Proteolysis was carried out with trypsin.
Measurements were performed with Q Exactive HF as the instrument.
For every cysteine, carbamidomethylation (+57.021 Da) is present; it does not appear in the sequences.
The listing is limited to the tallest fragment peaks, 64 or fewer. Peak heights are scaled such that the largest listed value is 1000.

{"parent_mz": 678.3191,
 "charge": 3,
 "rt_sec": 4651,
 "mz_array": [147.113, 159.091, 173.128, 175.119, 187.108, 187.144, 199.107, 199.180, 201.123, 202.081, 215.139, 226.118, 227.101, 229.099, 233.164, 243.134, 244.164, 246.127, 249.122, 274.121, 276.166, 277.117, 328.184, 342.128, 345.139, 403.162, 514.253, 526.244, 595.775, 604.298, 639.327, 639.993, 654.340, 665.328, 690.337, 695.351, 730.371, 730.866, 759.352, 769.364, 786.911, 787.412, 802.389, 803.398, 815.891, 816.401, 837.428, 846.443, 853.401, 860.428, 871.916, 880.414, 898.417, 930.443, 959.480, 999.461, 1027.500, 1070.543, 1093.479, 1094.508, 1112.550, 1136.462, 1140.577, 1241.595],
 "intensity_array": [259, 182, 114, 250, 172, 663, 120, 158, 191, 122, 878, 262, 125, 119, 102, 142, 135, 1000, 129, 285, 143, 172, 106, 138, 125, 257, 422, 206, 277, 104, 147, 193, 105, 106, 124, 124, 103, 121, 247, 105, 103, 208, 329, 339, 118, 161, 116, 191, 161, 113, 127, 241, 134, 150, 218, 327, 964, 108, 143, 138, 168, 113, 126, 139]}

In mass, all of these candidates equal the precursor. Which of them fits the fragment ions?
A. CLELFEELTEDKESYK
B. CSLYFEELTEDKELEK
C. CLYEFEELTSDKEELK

It is A, CLELFEELTEDKESYK. b and y ions with a match: 14 for A, 1 for B and 3 for C.

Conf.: firm, 99%
Peak annotations:
  147.11 y1
  199.11 y3^2+
  246.13 a2
  274.12 b2
  403.16 b3
  526.24 y4
  654.34 y5
  759.35 y12^2+
  769.36 y6
  815.89 y13^2+
  871.92 y14-NH3^2+
  880.41 y14^2+
  898.42 y7
  999.46 y8
  1112.55 y9
  1241.60 y10